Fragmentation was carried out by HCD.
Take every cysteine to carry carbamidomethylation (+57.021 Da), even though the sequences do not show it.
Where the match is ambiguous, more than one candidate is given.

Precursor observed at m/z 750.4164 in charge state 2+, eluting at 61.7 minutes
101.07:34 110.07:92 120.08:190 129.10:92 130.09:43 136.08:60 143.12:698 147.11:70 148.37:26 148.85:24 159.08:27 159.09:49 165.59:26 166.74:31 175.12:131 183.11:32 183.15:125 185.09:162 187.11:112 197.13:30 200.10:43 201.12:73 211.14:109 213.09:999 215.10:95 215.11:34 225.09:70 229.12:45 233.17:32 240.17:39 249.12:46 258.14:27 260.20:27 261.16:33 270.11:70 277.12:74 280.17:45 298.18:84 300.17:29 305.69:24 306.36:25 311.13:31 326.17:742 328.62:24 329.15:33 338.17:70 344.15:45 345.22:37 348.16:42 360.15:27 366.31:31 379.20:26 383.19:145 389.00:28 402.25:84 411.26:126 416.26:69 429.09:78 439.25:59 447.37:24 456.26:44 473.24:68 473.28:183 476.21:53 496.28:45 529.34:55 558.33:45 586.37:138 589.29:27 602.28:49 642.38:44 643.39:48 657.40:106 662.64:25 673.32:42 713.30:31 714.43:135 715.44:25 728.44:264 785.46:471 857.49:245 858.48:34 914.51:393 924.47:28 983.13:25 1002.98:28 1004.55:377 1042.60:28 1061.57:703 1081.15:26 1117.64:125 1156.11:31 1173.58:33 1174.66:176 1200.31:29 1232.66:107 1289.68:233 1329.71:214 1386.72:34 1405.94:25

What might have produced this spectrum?
LPDIFEAQIAGLRG
ID confidence: almost certain, 99%

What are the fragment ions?
y3 = 345.22 | y4 = 402.25 | y5 = 473.28 | y6 = 586.37 | y7 = 714.43 | y8 = 785.46 | y9 = 914.51 | y10 = 1061.57 | y11 = 1174.66 | y12 = 1289.68 | b2 = 211.14 | b3 = 326.17 | b4 = 439.25 | y2-NH3 = 215.11 | y5-NH3 = 456.26 | a2 = 183.15 | a3 = 298.18 | a4 = 411.26 | EAQ-H2O internal = 311.13 | EAQ internal = 329.15 | FEA internal = 348.16 | PDIF internal = 473.24 | FEAQ internal = 476.21 | PDIFE internal = 602.28 | PDIFEA internal = 673.32 | immonium Q = 101.07 | immonium F = 120.08

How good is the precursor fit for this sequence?
Calc. m/z 750.4145, error +2.6 ppm.

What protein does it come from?
Keratin, type II cytoskeletal 7 (KRT7, P08729), residues 137 to 150.